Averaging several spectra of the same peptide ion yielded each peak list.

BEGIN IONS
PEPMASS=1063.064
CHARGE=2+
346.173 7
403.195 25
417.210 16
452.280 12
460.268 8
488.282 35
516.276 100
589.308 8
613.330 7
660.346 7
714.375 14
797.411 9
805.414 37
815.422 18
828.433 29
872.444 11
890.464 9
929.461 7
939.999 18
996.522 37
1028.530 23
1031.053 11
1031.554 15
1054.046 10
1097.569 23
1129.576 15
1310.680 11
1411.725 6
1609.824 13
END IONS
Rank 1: VM(+15.99)VGLPTTGGVTPAPAAEAELK
P(correct): 0.99
Modifications: oxidation on M2; Chemical formula: C93H157N23O31S; Backbone bonds with an ion: 15 of 21
Labelled peaks: 346.173 (b(3)); 403.195 (b(4)); 417.210 (int M(+15.99)VGL); 452.280 (b(5)-CH4SO); 460.268 (y(4)); 488.282 (a(5)); 516.276 (b(5)); 589.308 (y(5)); 613.330 (b(6)); 660.346 (y(6)); 714.375 (b(7)); 797.411 (b(8)-H2O); 805.414 (y(17)++); 815.422 (b(8)); 828.433 (y(8)); 872.444 (b(9)); 890.464 (y(19)++); 929.461 (b(10)); 939.999 (y(20)++); 996.522 (y(10)); 1028.530 (b(11)); 1031.053 (parent-CH4SO++); 1031.554 (parent-CH4SO++ iso1); 1054.046 (parent-H2O++); 1097.569 (y(11)); 1129.576 (b(12)); 1310.680 (y(14)); 1411.725 (y(15)); 1609.824 (y(17))

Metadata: Taxonomy: Zea mays. Tandem mass spectra were obtained by CID.